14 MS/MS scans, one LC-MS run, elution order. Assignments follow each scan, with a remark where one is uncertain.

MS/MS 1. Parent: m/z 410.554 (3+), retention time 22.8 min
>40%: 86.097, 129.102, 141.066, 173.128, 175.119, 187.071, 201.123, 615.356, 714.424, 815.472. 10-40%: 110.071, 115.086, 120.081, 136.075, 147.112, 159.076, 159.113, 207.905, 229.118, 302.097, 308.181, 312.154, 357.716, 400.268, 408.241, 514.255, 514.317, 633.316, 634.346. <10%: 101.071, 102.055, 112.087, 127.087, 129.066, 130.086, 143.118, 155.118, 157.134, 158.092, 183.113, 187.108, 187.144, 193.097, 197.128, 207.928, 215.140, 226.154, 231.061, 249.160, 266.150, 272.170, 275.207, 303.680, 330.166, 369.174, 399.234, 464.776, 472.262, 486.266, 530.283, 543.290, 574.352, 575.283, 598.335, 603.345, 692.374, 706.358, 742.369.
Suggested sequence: ADDLTVTNPKR
Confidence: 99%
Theoretical neutral mass: 1228.6412 Da
Backbone bonds with an ion: 7 of 10
Identified fragments:
86.097 Imm-L/I
112.087 Imm-R-NH3
158.092 y1-NH3
159.076 a2
173.128 TV-CO internal
175.119 y1
183.113 TV-H2O internal
187.071 b2
187.144 LT-CO internal
197.128 LT-H2O internal
201.123 TV internal
215.140 LT internal
226.154 PK internal
229.118 DL internal
231.061 DD internal
302.097 b3
308.181 y5(2+)
312.154 DLT-H2O internal
330.166 DLT internal
357.716 y6(2+)
399.234 y7-H2O(2+)
400.268 y3
408.241 y7(2+)
464.776 y8(2+)
598.335 y5-NH3
615.356 y5
714.424 y6
815.472 y7

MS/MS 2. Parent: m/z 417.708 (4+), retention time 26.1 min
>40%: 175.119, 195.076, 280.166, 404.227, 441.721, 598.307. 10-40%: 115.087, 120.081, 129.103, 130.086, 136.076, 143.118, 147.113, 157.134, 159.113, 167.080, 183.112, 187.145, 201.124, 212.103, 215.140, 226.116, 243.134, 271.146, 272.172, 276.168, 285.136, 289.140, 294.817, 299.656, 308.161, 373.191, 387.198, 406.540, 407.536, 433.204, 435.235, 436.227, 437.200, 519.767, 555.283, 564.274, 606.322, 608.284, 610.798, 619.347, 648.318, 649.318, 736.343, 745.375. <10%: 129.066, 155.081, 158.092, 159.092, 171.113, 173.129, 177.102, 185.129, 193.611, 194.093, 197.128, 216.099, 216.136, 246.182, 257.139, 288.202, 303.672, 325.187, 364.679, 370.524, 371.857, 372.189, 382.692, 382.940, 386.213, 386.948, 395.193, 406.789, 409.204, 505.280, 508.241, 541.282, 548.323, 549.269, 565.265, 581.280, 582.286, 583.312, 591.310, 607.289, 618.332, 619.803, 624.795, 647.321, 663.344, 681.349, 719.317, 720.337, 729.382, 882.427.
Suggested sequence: [Carbamidomethyl]-QMLEAGVHFGHQTR
Confidence: 55%
Lower-ranked matches: QMLE[Carbamidomethyl]AGVHFGHQTR (confidence 10%); QM[Carbamidomethyl]LEAGVHFGHQTR (confidence 5%)
The site of the modification is ambiguous.
Identified fragments, assuming the first:
120.081 Imm-F
158.092 a1
175.119 y1
193.611 y3-H2O(2+)
271.146 y4(2+)
276.168 y2
294.817 y7(3+)
299.656 y5(2+)
364.679 y6-NH3(2+)
370.524 y10(3+)
373.191 y6(2+)
386.213 y3-H2O
387.198 y3-NH3
404.227 y3
433.204 y7-NH3(2+)
441.721 y7(2+)
519.767 y9(2+)
541.282 y4
555.283 y10(2+)
564.274 b10(2+)
581.280 y5-NH3
598.307 y5
610.798 y11-H2O(2+)
619.803 y11(2+)
745.375 y6
882.427 y7

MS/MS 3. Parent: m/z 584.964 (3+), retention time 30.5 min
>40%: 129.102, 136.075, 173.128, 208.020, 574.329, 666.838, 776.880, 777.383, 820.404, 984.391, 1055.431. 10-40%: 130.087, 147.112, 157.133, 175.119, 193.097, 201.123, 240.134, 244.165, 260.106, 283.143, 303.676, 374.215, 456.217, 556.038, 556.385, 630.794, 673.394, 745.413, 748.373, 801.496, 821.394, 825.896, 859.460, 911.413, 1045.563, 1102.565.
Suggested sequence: LSGYTE[Carbamidomethyl]DEKVSIAQR
Confidence: 65%
Identified fragments:
136.075 Imm-Y
173.128 a2
175.119 y1
201.123 b2
240.134 b3-H2O
374.215 y3
574.329 y5
666.838 y11(2+)
673.394 y6
748.373 y12(2+)
776.880 y13(2+)
777.383 y13(2+) isotope
801.496 y7
820.404 y14(2+)
1045.563 y9

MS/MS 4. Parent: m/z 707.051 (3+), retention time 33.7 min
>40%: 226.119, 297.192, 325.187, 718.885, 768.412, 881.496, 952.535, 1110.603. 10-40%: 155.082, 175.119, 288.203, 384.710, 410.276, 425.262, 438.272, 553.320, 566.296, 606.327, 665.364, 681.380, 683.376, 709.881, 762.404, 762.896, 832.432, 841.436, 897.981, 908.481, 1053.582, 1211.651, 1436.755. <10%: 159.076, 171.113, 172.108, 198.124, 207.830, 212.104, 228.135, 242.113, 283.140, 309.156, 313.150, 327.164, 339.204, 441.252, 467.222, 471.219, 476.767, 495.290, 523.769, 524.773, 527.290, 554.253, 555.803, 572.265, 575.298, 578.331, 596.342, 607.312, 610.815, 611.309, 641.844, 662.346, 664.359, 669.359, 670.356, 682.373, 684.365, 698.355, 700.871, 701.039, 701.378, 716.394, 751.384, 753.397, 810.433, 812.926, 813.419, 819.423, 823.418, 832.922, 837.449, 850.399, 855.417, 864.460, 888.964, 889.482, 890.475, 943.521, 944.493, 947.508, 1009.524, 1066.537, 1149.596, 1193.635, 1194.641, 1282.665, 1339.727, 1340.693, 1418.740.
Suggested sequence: PGAVLGTSPGATGTALSQQHLR
Confidence: 99%
Theoretical neutral mass: 2118.1182 Da
Backbone bonds with an ion: 20 of 21
Identified fragments:
155.082 b2
159.076 GT internal
171.113 AV internal
175.119 y1
198.124 a3
226.119 b3
228.135 GAV internal
242.113 SPG internal
288.203 y2
297.192 a4
313.150 SPGA internal
325.187 b4
327.164 PGAT internal
384.710 y6(2+)
410.276 a5
425.262 y3
438.272 b5
441.252 y7(2+)
476.767 y8(2+)
495.290 b6
527.290 y9(2+)
553.320 y4
555.803 y10(2+)
578.331 b7-H2O
596.342 b7
606.327 y11(2+)
641.844 y12(2+)
664.359 y5-NH3
665.364 b8-H2O
670.356 y13(2+)
681.380 y5
683.376 b8
701.039 precursor-H2O(3+)
701.378 precursor-NH3(3+)
709.881 y14-H2O(2+)
718.885 y14(2+)
751.384 y6-NH3
753.397 y15-H2O(2+)
762.404 y15(2+)
768.412 y6
812.926 y16(2+)
832.432 y17-H2O(2+)
832.922 y17-NH3(2+)
837.449 b10
841.436 y17(2+)
864.460 y7-NH3
881.496 y7
888.964 y18-H2O(2+)
890.475 b11-H2O
897.981 y18(2+)
908.481 b11
947.508 y19(2+)
952.535 y8
1009.524 b12
1053.582 y9
1110.603 y10
1149.596 b14-H2O
1193.635 y11-H2O
1194.641 y11-H2O isotope
1211.651 y11
1418.740 y14-H2O
1436.755 y14

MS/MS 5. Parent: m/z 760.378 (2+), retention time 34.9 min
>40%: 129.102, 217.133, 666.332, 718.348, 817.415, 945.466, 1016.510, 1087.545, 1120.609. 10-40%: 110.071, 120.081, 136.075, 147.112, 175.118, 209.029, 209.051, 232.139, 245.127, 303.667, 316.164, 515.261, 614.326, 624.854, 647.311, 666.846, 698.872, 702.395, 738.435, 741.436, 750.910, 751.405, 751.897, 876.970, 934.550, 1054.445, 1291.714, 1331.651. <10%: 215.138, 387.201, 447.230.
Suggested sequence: STPFAAQVAAE[Carbamidomethyl]SAGR
Confidence: 35%
Identified fragments:
120.081 Imm-F
175.118 y1
217.133 PF-CO internal
232.139 y2
245.127 PF internal
316.164 PFA internal
387.201 PFAA internal
515.261 PFAAQ internal
614.326 PFAAQV internal
647.311 y6
666.332 y13(2+)
718.348 y7
817.415 y8
945.466 y9
1016.510 y10
1087.545 y11
1331.651 y13

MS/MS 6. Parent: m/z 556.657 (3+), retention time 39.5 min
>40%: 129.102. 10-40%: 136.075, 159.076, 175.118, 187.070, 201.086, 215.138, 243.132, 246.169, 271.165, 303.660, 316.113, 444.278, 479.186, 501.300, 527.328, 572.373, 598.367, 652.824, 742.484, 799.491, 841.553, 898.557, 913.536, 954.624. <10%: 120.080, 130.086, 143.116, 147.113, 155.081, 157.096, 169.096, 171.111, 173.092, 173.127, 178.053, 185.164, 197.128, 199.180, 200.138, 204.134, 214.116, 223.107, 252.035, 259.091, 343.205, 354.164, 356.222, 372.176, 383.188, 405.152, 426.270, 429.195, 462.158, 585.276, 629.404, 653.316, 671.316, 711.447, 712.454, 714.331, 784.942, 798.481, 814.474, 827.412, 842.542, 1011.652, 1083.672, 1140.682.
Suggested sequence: VGE[Carbamidomethyl]EIEIVGIKPTVK
Confidence: 25%
Lower-ranked matches: VGEE[Carbamidomethyl]IEIVGIKPTVK (confidence 25%); [Carbamidomethyl]-VGEEIEIVGIKPTVK (confidence 20%)
The site of the modification is ambiguous.
Identified fragments, assuming the first:
129.102 a2
130.086 y1-NH3
147.113 y1
157.096 b2
354.164 EIE-H2O internal
372.176 EIE internal
426.270 y4-H2O
429.195 E[Carbamidomethyl]EI internal
444.278 y4
572.373 y5
585.276 b5
714.331 b6
742.484 y7
784.942 y14(2+)
827.412 b7
841.553 y8
954.624 y9
1083.672 y10

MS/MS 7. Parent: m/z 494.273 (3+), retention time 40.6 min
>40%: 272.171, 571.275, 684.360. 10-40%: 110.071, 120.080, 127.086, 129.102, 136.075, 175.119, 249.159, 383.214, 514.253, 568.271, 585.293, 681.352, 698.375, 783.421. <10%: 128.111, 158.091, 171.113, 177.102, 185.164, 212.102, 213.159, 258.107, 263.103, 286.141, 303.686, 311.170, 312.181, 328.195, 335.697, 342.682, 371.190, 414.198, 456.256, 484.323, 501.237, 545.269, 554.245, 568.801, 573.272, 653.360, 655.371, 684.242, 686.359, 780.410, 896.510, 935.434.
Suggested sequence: [Carbamyl]-KGVQEIVIGMAHR
Confidence: 80%
Identified fragments:
110.071 Imm-H
158.091 y1-NH3
171.113 IG internal
175.119 y1
185.164 IV-CO internal
212.102 b2-NH3
213.159 IV internal
258.107 QE internal
286.141 y5(2+)
311.170 b3-NH3
312.181 y2
328.195 b3
342.682 y6(2+)
371.190 QEI internal
383.214 y3
414.198 GVQE internal
456.256 b4
514.253 y4
554.245 y5-NH3
568.271 b5-NH3
568.801 y10-NH3(2+)
571.275 y5
585.293 b5
681.352 b6-NH3
684.360 y6
698.375 b6
780.410 b7-NH3
783.421 y7
896.510 y8

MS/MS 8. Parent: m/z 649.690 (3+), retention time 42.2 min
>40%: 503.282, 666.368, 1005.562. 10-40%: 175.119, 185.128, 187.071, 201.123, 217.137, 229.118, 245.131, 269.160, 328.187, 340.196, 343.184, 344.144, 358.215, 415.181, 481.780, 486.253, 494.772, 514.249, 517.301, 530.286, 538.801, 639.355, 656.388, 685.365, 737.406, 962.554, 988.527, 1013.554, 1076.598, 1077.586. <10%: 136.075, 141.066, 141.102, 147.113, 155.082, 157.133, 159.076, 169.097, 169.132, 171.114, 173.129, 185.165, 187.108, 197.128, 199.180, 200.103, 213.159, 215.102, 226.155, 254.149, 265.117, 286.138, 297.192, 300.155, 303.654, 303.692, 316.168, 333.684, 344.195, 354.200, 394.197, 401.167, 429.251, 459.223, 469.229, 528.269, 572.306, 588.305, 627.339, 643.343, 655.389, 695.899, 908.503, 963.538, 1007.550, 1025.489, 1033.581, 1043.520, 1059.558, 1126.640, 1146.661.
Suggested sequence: ADLDVIMIAPK[Carbamyl]APGHTVR
Confidence: 90%
Theoretical neutral mass: 1946.0408 Da
Backbone bonds with an ion: 11 of 17
Identified fragments:
141.102 AP-CO internal
155.082 PG internal
157.133 IA-CO internal
159.076 a2
169.097 AP internal
173.129 TV-CO internal
175.119 y1
185.128 IA internal
185.165 VI-CO internal
187.071 b2
187.108 DV-CO internal
201.123 TV internal
213.159 VI internal
215.102 DV internal
217.137 IM-CO internal
229.118 DL internal
245.131 IM internal
269.160 PK[Carbamyl] internal
300.155 b3
316.168 MIA internal
328.187 LDV internal
333.684 y6(2+)
340.196 APK[Carbamyl] internal
344.144 DLD internal
358.215 IMI internal
415.181 b4
429.251 IMIA internal
459.223 DVIM internal
486.253 a5
494.772 y9-NH3(2+)
503.282 y9(2+)
514.249 b5
530.286 y10-NH3(2+)
538.801 y10(2+)
627.339 b6
666.368 y6
737.406 y7
908.503 y8
988.527 y9-NH3
1005.562 y9
1059.558 y10-NH3
1076.598 y10

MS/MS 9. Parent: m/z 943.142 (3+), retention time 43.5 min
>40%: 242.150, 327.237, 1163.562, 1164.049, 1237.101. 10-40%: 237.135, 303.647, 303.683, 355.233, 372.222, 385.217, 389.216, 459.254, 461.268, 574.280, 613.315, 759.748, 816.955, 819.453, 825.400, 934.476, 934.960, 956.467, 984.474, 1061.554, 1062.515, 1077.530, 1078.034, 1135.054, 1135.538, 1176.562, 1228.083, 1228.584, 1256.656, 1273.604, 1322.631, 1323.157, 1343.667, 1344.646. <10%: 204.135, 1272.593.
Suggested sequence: ALGIFGDSVTTDH[Carbamidomethyl]ISPAGSIKEDSPAGK
Confidence: 25%
Lower-ranked matches: ALGIFGDSVTTD[Carbamidomethyl]HISPAGSIKEDSPAGK (confidence 15%)
The site of the modification is ambiguous.
Identified fragments, assuming the first:
204.135 y2
242.150 b3
327.237 a4
355.233 b4
372.222 y4
459.254 y5
574.280 y6
984.474 y19(2+)
1077.530 y21(2+)
1078.034 y21(2+) isotope
1135.054 y22(2+)
1163.562 y23(2+)
1176.562 b23-NH3(2+)
1228.083 y24-H2O(2+)
1228.584 b24(2+)
1237.101 y24(2+)
1256.656 y13
1343.667 y14

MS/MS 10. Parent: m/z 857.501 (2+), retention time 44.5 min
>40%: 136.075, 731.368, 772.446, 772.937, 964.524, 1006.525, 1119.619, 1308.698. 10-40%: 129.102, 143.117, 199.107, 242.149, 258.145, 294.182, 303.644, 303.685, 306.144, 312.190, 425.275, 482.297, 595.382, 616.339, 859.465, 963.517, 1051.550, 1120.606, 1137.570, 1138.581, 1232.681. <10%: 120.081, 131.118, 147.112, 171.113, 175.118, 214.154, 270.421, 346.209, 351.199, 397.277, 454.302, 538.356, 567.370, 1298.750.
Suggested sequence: GIPTLILFKN[Deamidated]GAAAAQK
Confidence: 99%
Theoretical neutral mass: 1712.9825 Da
Backbone bonds with an ion: 9 of 16
Identified fragments:
120.081 Imm-F
129.102 y1-H2O
143.117 a2
147.112 y1
171.113 b2
199.107 PT internal
258.145 y2-NH3
294.182 IPT-H2O internal
312.190 IPT internal
346.209 y3
351.199 b4-H2O
425.275 IPTL internal
454.302 a5
482.297 b5
538.356 PTLIL internal
595.382 b6
616.339 y7
731.368 y8
772.446 y15(2+)
859.465 y9
1006.525 y10
1119.619 y11

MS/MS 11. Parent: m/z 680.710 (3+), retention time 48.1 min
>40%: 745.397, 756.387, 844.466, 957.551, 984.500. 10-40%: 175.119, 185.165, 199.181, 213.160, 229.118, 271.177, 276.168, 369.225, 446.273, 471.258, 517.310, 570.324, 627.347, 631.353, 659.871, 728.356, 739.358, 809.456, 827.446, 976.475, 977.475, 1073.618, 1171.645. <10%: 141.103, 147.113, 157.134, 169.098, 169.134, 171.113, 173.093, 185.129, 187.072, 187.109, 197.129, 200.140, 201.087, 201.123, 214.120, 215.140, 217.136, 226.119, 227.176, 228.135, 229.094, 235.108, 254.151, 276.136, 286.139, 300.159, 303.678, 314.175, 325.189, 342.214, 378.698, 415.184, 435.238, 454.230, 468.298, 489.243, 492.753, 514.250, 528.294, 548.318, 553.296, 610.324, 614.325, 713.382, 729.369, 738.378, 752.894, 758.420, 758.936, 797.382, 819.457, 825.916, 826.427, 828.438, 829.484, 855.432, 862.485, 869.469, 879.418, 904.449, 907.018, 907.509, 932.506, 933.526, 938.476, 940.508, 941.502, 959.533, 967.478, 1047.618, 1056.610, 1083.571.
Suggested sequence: [Carbamyl]-VKAEVGEIDVLVNNAGITR
Confidence: 90%
Theoretical neutral mass: 2039.1011 Da
Backbone bonds with an ion: 16 of 18
Identified fragments:
171.113 GI internal
173.093 AE-CO internal
175.119 y1
185.165 VL-CO internal
187.072 GE internal
197.129 IT-H2O internal
200.140 KA internal
201.087 AE internal
201.123 EV-CO internal
213.160 VL internal
214.120 VN internal
215.140 IT internal
229.094 NN internal
229.118 EV internal
254.151 b2-NH3
271.177 b2
276.168 y2
286.139 EVG internal
300.159 AEV internal
314.175 b6(2+)
325.189 b3-NH3
342.214 b3
378.698 b7(2+)
415.184 EVGE internal
435.238 b8(2+)
446.273 y4
454.230 b4-NH3
471.258 b4
492.753 b9(2+)
517.310 y5
553.296 b5-NH3
570.324 b5
610.324 b6-NH3
614.325 y6-NH3
627.347 b6
631.353 y6
738.378 b7-H2O
739.358 b7-NH3
745.397 y7
756.387 b7
827.446 y8-NH3
844.466 y8
869.469 b8
957.551 y9
967.478 b9-NH3
984.500 b9
1056.610 y10
1083.571 b10
1171.645 y11

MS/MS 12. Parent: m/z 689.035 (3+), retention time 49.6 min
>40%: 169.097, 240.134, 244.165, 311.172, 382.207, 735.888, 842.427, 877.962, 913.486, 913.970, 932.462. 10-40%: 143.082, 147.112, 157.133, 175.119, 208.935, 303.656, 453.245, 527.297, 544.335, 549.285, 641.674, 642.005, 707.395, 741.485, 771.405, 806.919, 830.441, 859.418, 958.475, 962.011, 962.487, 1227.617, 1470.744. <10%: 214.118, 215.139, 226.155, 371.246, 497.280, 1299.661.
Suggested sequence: AAPAAAAAPAGGGELNLLPWPK + a sodium ion in place of a proton (+21.982 Da) (site open)
Confidence: 40%
Identified fragments:
143.082 b2
147.112 y1
169.097 AP internal
214.118 AAA internal
226.155 y2-H2O
240.134 b3
244.165 y2
311.172 b4
382.207 b5
453.245 b6
527.297 y4
641.674 y20(3+)
642.005 y20(3+) isotope
735.888 y14(2+)
771.405 y15(2+)
806.919 y16(2+)
877.962 y18(2+)
913.486 y19(2+)
962.011 y20(2+)

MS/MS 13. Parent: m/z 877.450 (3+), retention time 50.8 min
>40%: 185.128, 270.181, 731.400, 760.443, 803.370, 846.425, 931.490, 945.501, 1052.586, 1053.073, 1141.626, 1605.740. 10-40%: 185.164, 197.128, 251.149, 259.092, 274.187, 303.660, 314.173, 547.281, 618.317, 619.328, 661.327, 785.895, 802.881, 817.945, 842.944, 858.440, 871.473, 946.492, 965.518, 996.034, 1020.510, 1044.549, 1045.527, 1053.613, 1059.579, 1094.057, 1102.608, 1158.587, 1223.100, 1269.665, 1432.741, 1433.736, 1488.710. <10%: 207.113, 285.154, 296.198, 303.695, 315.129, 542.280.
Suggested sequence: ALEEEQFVLHYQ[Deamidated]PVVDIATGDVR selected as M+1
Confidence: 80%
Lower-ranked matches: ALEEEQ[Deamidated]FVLHYQPVVDIATGDVR selected as M+1 (confidence 10%)
Identified fragments, assuming the first:
185.128 b2
197.128 PV internal
251.149 LH internal
259.092 EE internal
274.187 y2
296.198 PVV internal
314.173 b3
547.281 y5
618.317 y6
731.400 y7
785.895 y14(2+)
846.425 y8
945.501 y9
965.518 y17(2+)
1044.549 y10
1094.057 y19(2+)
1141.626 y11
1158.587 y20(2+)
1223.100 y21(2+)
1433.736 y13
1488.710 b12

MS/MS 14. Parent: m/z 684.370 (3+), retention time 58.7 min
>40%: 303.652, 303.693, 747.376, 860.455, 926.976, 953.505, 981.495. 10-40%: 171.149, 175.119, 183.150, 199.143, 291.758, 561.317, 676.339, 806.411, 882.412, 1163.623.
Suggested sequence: VVLQDFTGVPLLADIAAMR + a sodium ion in place of a proton (+21.982 Da) (site open)
Confidence: 40%
Identified fragments:
171.149 a2
175.119 y1
199.143 b2
561.317 y5
676.339 y6
747.376 y7
806.411 y15(2+)
860.455 y8
882.412 b8
926.976 y17(2+)
953.505 a9
981.495 b9

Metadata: Organism of origin: Burkholderia sp. H5.7(2011). Recorded for this sample: strain: SRS-46; genome: SAMN08567954; material: cells; treatment: uranyl nitrate; dose: 1000 µM uranium; time: 1 day; medium: 4 M medium with 0.04% yeast extract. Proteins were digested with trypsin. The experiment used Q Exactive as its mass spectrometer.